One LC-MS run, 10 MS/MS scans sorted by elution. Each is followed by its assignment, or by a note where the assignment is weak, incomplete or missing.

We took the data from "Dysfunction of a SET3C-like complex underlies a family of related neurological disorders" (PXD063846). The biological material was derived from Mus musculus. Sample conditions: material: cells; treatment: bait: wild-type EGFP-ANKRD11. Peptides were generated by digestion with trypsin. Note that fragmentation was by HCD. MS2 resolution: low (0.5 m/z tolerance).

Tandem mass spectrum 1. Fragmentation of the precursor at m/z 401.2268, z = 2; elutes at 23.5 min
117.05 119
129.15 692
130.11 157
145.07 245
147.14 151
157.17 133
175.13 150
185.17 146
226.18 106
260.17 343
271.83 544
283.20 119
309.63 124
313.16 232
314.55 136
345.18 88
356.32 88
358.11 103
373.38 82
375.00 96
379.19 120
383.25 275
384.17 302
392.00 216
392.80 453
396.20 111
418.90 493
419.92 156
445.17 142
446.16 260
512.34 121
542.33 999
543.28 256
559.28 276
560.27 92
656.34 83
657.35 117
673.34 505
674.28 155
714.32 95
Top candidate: SGDPK[Carbamidomethyl]LK
Reliability: moderate, 70%
Fragment annotation: a2 117.05, y1-H2O 129.15, b2 145.07, y1 147.14, y2 260.17, y4 2+ or b5 2+ 271.83, y3 445.17, y4 542.33, y4 isotope 543.28, y5 657.35, y6 714.32

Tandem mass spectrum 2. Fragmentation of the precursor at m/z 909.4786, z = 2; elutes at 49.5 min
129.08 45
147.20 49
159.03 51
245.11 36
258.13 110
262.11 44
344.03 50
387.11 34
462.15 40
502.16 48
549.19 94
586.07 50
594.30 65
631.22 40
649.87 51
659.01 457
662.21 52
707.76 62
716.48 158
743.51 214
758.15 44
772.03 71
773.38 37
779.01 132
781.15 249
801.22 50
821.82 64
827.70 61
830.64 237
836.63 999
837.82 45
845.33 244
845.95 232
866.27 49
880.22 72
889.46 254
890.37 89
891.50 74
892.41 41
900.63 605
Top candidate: SAVEDEGLKGK[Trimethyl]LSEADK
Reliability: low, 45%
Not ruled out: SAVEDEGLKGK[Trimethyl]ISEADK [low, 45%]
I/L variants: identical fragment masses.
Fragment annotation, taking the likeliest candidate: y1-H2O 129.08, y1 147.20, b2 159.03, y2-NH3 245.11, b3 258.13, y2 262.11, b4 387.11, y4 462.15, b5 502.16, y5 549.19, y11 2+ 594.30, b6 631.22, y12 2+ 659.01, y6 662.21, y13 2+ 716.48, b14 2+ 743.51, a8 773.38, b15 2+ 779.01, y14 2+ 781.15, b8 801.22, y15 2+ 830.64, b16 2+ 836.63, y8 889.46, y8 isotope 890.37, precursor-H2O 2+ 900.63

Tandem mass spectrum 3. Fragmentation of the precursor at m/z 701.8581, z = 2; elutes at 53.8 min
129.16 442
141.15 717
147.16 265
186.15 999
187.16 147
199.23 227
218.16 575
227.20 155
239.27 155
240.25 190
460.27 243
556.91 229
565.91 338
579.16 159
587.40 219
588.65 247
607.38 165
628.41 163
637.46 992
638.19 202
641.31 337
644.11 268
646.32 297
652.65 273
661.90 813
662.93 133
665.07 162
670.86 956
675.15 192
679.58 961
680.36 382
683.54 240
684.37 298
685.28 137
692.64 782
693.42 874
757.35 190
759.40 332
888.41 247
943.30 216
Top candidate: K[Carbamidomethyl]AEEELGELEAK
Reliability: moderate, 65%
Fragment annotation: y1-H2O 129.16, y1 147.16, y2 218.16, b2-H2O 239.27, b2-NH3 240.25, y4 460.27, y6 646.32, precursor-H2O 2+ 692.64, b6 757.35, y7 759.40, y8 888.41, b8 943.30

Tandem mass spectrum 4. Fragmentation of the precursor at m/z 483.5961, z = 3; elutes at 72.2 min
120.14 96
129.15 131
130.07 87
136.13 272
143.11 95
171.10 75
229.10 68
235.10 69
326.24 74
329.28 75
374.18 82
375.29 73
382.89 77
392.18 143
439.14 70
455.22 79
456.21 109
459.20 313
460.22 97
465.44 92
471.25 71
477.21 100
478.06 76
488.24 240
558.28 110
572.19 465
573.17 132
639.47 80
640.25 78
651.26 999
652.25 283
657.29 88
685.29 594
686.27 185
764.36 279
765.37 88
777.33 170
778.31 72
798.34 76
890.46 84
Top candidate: GDK[Carbamidomethyl]VDILYNNIK
Reliability: low, 40%
Not ruled out: [Carbamidomethyl]-GDKVDILYNNIK [very low, 25%]
Same sequence; the site is what is uncertain.
Fragment annotation, taking the likeliest candidate: imm Y 136.13, b4 2+ 229.10, y5 2+ 326.24, y3 374.18, y6 2+ 382.89, y4-NH3 471.25, y4 488.24, b5 572.19, b5 isotope 573.17, y5 651.26, y5 isotope 652.25, b6 685.29, b6 isotope 686.27, y6 764.36, y6 isotope 765.37, b7 798.34

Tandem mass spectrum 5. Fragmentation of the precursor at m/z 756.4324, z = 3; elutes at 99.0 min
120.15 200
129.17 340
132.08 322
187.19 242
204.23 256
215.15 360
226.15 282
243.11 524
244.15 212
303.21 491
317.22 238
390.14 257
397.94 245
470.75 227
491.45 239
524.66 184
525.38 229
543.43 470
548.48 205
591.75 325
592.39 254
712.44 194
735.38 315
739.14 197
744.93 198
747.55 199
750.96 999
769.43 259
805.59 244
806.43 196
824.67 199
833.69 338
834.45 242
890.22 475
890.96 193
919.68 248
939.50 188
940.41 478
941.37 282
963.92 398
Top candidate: KGETPLK[Carbamidomethyl]VANSPTMVNLLLGK
Reliability: very low, 25%
Not ruled out: K[Carbamidomethyl]GETPLKVANSPTMVNLLLGK [very low, 5%]
Same sequence; the site is what is uncertain.
Fragment annotation, taking the likeliest candidate: y1-H2O 129.17, y2-NH3 187.19, y2 204.23, y3 317.22, b9 2+ 491.45, y5-H2O 525.38, y5 543.43, b10 2+ 548.48, b11 2+ 591.75, b14-H2O 2+ 747.55, b17 2+ 919.68

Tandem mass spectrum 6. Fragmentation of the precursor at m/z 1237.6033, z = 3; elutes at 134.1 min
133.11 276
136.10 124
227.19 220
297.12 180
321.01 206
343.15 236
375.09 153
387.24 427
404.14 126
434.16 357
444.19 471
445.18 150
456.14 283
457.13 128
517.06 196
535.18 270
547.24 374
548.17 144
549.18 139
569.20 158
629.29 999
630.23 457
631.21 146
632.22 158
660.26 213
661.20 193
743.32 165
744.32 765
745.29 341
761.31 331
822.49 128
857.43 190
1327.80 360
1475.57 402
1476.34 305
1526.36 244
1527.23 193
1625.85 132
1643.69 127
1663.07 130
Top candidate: ILC[Carbamidomethyl]C[Carbamidomethyl]ITPQAPQC[Carbamidomethyl]YAEYVTYTGSYLLDGKPLSK via the M+1 peak
Reliability: very low, 15%
Not ruled out: ILC[Carbamidomethyl]C[Carbamidomethyl]ITPQAPQ[Deamidated]C[Carbamidomethyl]YAEYVTYTGSYLLDGKPLSK [very low, 15%]
A deamidated peptide is hard to tell from a heavier isotope of the unmodified one.
Fragment annotation, taking the likeliest candidate: imm Y 136.10, b2 227.19, b3 387.24, y4 444.19, y4 isotope 445.18, b4 547.24, b4 isotope 548.17, y6 629.29, y6 isotope 630.23, a5 632.22, b5 660.26, b6-H2O 743.32, y7 744.32, y7 isotope 745.29, b6 761.31, y8 857.43, y26 2+ 1475.57, y15-NH3 1625.85

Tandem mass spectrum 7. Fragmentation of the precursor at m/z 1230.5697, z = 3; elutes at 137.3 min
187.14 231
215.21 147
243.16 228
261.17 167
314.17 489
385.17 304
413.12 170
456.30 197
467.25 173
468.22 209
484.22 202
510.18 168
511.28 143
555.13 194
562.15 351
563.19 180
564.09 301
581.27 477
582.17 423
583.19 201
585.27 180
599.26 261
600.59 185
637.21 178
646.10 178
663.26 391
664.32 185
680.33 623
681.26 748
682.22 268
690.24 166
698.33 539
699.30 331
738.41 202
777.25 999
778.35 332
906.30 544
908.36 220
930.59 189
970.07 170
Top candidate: TIANQAVPFSAC[Carbamidomethyl]TMLLDSEVYNM[Oxidation]PLESQGDENK via the M+1 peak
Reliability: moderate, 65%
Not ruled out: TIANQAVPFSAC[Carbamidomethyl]TM[Oxidation]LLDSEVYNMPLESQGDENK via the M+1 peak [very low, 20%]
Same sequence; the site is what is uncertain.
Fragment annotation, taking the likeliest candidate: a2 187.14, b2 215.21, y2-H2O 243.16, y2 261.17, b5-H2O or y9 2+ 510.18, y5 562.15, b6-H2O 581.27, b6 599.26, b7-H2O 680.33, b7-NH3 or b13 2+ 681.26, y6 690.24, b7 698.33, y7 777.25, y7 isotope 778.35, y8 906.30, b17-H2O 2+ 908.36

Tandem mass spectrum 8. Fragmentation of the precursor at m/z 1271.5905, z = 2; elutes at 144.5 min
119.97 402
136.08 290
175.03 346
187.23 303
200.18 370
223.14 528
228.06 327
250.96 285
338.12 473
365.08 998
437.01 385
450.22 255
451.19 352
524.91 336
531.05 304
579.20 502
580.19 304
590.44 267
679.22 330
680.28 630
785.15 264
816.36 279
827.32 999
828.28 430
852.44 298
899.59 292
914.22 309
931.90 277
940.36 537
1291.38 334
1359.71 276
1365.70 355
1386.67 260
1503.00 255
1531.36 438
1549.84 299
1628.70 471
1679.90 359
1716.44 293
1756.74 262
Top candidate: SYNIC[Carbamidomethyl]FELEDSNEIFTQLYR via the M+1 peak
Reliability: high, 85%
Not ruled out: SYNIC[Carbamidomethyl]FELEDSN[Deamidated]EIFTQLYR [very low, 10%]
A deamidated peptide is hard to tell from a heavier isotope of the unmodified one.
Bonds covered: 11 of 19 | Residues whose order the peaks leave open: S1-Y2, I4-F6, L8-E13
Fragment annotation, taking the likeliest candidate: imm F 119.97, imm Y 136.08, y1 175.03, a2 223.14, b2 250.96, y2 338.12, b3 365.08, a4 450.22, y3 451.19, y4 579.20, y5 680.28, b6 785.15, y6 827.32, y6 isotope 828.28, b7 914.22, y7 940.36, y14 1756.74

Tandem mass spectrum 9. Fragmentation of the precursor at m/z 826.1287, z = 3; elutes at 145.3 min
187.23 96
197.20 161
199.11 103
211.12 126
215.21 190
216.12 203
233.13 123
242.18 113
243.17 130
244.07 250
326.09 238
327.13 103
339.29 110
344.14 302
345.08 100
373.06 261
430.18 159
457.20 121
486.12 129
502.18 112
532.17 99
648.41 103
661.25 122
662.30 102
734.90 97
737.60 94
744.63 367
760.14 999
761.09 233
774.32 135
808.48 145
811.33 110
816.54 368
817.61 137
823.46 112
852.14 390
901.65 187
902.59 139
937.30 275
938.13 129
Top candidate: ITELFAVALPQLLAK[Carbamidomethyl]YSVDAEK
Reliability: very low, 35%
Fragment annotation: a2 187.23, b2 215.21, b3-H2O 326.09, b3 344.14, b4 457.20, y6 648.41, y13 2+ 760.14, b7 774.32, y7 811.33, y14 2+ 816.54, y15 2+ 852.14, y16 2+ 901.65, y17 2+ 937.30

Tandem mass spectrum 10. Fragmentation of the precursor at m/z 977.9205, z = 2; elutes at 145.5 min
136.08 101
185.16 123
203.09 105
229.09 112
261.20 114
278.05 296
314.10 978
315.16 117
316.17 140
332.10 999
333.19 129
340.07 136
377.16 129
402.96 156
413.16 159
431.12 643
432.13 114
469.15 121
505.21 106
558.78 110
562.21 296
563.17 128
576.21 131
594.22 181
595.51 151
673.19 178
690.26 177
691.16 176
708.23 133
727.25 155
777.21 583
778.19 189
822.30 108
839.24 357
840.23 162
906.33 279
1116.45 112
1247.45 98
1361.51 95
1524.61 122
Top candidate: DSEVYNMPLESQGDENK
Reliability: very high, 99%
Bonds covered: 11 of 16 | Residues whose order the peaks leave open: D1-S2, P8-L9, S11-Q12, D14-E15, N16-K17
Fragment annotation: imm Y 136.08, b2-H2O 185.16, b2 203.09, y2 261.20, b3-H2O 314.10, b3 332.10, b4-H2O 413.16, b4 431.12, b4 isotope 432.13, y4 505.21, y10 2+ 558.78, y5 562.21, y5 isotope 563.17, b5-H2O 576.21, b5 594.22, y6-NH3 673.19, y6 or b6-H2O 690.26, b6 708.23, y7 777.21, y7 isotope 778.19, b7-NH3 822.30, b7 839.24, b7 isotope 840.23, y8 906.33, y10 1116.45, y11 or b11-H2O 1247.45, y12 1361.51, y13 1524.61